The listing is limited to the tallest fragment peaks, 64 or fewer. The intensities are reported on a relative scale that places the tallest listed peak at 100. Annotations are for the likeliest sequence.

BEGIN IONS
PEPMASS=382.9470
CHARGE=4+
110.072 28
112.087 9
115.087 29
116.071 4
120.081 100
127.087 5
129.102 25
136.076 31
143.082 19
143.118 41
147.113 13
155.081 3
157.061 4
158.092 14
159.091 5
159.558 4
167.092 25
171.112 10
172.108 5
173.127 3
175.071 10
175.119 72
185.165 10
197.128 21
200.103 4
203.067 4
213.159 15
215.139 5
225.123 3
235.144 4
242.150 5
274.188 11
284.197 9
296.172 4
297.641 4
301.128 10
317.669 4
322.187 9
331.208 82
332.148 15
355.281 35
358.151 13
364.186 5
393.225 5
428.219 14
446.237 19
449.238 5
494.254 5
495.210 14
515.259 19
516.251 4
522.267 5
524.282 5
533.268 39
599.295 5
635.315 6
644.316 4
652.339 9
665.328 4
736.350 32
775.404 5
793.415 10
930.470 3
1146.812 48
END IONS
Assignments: imm H = 110.072 | imm R-NH3 = 112.087 | a2 = 115.087 | imm F = 120.081 | imm Y = 136.076 | b2 = 143.082 | int. AV-CO = 143.118 | y1-NH3 = 158.092 | int. AV = 171.112 | int. SD-CO = 175.071 | y1 = 175.119 | int. SD = 203.067 | b3 = 242.150 | y2 = 274.188 | y3 = 331.208 | int. H(+57.02)H = 332.148 | int. YH(+57.02) = 358.151 | y4 = 446.237 | int. YH(+57.02)H = 495.210 | y5-H2O = 515.259 | y5 = 533.268 | b5 = 599.295 | y10-H2O^2+ = 635.315 | y10^2+ = 644.316 | b6 = 736.350 | y7-H2O = 775.404 | y7 = 793.415
ID: AAVYH(+57.02)HFISDGVR (very low); else AAVYHH(+57.02)FISDGVR (very low); else (+57.02)-AAVYHHFISDGVR (very low)

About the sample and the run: Sample: Homo sapiens. Recorded for this sample: material: cerebrospinal fluid. The digest was prepared with trypsin. The peptides were measured on Q Exactive. These are deconvoluted peaks, so an ion of higher charge, the precursor included, can appear at its 1+ m/z.